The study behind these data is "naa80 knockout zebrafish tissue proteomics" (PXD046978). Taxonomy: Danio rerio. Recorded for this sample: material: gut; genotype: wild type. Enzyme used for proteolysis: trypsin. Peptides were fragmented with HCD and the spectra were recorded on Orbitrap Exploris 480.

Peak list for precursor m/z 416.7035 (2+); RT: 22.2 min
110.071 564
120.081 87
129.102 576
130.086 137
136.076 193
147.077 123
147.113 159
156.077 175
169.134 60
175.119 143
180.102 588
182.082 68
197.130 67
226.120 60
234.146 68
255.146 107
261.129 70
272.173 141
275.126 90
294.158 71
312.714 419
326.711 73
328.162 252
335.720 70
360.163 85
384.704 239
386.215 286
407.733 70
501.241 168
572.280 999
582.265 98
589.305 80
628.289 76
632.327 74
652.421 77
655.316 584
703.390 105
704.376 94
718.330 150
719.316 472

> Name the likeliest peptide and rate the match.
IM[Oxidation]ADNPR
Posterior probability: 99%

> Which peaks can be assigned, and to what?
y1+ (175.119), y2+ (272.173), y3+ (386.215), y4+ (501.241), y5+ (572.280), y6+ (719.316), y6++ (360.163), b2+ (261.129), y2-NH3+ (255.146), y6-CH4SO+ (655.316), y6-CH4SO++ (328.162), b2-CH4SO+ (197.130), precursor-CH4SO++ (384.704)

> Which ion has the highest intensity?
That peak, m/z 572.280, is y5+: the last 5 residues (ADNPR), charge 1+.